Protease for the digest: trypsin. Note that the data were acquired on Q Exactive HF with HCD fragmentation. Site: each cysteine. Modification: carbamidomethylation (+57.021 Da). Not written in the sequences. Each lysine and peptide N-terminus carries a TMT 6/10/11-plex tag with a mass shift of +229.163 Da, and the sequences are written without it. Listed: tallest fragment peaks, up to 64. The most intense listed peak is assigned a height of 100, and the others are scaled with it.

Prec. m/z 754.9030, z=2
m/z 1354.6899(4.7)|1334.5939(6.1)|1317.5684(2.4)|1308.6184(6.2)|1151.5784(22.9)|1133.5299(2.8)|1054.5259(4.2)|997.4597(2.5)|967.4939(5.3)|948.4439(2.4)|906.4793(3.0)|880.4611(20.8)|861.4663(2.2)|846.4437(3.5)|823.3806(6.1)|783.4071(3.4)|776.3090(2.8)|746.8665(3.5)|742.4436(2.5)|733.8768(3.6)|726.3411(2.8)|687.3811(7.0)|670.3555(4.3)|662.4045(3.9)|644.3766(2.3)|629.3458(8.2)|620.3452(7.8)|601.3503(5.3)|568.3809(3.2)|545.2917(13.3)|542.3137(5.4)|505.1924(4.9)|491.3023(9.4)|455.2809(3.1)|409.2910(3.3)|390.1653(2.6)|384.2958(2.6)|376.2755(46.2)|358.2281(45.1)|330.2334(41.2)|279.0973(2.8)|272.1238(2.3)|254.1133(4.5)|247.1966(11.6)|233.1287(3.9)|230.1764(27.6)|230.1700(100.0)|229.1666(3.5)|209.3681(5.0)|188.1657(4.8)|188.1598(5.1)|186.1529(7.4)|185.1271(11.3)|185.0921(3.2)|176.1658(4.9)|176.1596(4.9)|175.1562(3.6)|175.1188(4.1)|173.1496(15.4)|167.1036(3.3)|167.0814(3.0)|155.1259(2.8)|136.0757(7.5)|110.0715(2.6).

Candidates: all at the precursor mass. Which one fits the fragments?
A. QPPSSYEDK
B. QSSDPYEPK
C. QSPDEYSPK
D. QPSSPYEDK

D; QPSSPYEDK. Match counts for b and y ions: 9 for A, 4 for B, 6 for C and 13 for D.

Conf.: very high
What each peak is: 230.1700 (whole tag); 376.2755 (y1); 358.2281 (b1); 330.2334 (a1); 1151.5784 (y8); 880.4611 (y5); 491.3023 (y2); 629.3458 (b4); 620.3452 (y3); 136.0757 (Imm-Y); 542.3137 (b3); 601.3503 (a4); 967.4939 (y6); 505.1924 (int PYED); 254.1133 (int PSS-H2O); 1054.5259 (y7); 783.4071 (y4); 185.0921 (int PS); 455.2809 (b2); 167.0814 (int PS-H2O); 1133.5299 (b8); 390.1653 (int PYE); 272.1238 (int PSS)